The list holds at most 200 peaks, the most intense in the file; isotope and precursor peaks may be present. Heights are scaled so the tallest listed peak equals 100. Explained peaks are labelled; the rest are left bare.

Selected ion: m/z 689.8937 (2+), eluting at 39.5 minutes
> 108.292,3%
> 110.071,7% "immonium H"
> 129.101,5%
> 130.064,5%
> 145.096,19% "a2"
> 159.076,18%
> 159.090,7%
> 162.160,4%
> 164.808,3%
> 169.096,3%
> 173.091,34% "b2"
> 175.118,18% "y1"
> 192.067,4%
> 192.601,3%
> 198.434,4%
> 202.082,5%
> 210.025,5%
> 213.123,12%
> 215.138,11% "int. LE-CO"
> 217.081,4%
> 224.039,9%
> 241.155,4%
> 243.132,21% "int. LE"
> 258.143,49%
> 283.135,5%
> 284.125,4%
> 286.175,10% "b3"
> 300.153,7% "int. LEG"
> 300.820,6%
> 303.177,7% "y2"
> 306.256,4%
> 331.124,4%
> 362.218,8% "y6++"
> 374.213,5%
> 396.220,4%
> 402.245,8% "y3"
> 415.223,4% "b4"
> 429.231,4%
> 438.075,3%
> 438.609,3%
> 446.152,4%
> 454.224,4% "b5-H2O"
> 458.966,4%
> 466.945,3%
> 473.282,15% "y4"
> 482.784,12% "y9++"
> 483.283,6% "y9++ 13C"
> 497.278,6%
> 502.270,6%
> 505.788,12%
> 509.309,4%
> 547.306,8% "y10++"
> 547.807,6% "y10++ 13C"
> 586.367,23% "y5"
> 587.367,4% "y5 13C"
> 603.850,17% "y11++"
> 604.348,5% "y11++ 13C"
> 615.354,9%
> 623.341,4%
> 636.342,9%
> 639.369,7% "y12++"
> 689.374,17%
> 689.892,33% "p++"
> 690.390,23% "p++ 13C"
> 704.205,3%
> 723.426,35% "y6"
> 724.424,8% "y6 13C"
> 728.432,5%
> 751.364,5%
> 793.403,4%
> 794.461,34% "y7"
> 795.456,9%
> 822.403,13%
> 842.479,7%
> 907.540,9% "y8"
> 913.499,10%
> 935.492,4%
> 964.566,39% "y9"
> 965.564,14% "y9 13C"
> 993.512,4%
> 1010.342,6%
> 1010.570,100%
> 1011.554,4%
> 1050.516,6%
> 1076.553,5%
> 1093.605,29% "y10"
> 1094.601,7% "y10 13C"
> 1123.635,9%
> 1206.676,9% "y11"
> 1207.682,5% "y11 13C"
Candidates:
1. TALEGLAHLAVQR [99%]
Formula: C60H103N19O18; Theoretical neutral mass: 1377.7728 Da; Bonds covered: 12 of 12; Precursor neutral mass: 1377.773 Da; Order not fixed by the main ion series: none

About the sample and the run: Digested with trypsin. The instrument in this experiment was Q Exactive HF.